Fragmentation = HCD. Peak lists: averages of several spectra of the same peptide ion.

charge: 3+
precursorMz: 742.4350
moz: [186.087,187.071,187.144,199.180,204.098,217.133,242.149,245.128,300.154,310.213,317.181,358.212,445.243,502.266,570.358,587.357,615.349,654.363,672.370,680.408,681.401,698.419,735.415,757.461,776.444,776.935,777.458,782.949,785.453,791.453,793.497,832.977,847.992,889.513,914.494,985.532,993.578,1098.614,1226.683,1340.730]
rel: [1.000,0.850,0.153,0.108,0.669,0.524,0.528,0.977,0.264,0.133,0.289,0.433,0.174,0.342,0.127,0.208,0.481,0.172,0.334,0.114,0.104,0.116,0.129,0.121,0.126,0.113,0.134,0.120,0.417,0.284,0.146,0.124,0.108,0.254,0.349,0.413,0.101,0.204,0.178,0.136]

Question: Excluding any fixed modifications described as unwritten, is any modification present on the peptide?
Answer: Modifications to report: none.

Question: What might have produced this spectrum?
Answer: PFISGIGIEALQNKILTILQG, probability 0.99

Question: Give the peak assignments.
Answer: {"y(2)": 204.098, "y(3)": 317.181, "y(14)²⁺": 777.458, "b(2)": 245.128, "b(3)": 358.212, "b(4)": 445.243, "b(5)": 502.266, "b(6)": 615.349, "b(7)": 672.370, "b(8)": 785.453, "b(9)": 914.494, "b(10)": 985.532, "b(11)": 1098.614, "b(12)": 1226.683, "b(13)": 1340.730, "b(15)²⁺": 791.453, "b(16)²⁺": 847.992, "y(2)-H2O": 186.087, "y(2)-NH3": 187.071, "y(3)-NH3": 300.154, "b(7)-H2O": 654.363, "b(17)-H2O²⁺": 889.513, "a(2)": 217.133, "a(6)": 587.357, "a(8)": 757.461, "LQ internal": 242.149}

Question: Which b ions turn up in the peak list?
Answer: b2, b3, b4, b5, b6, b7, b8, b9, b10, b11, b12, b13, b15 and b16.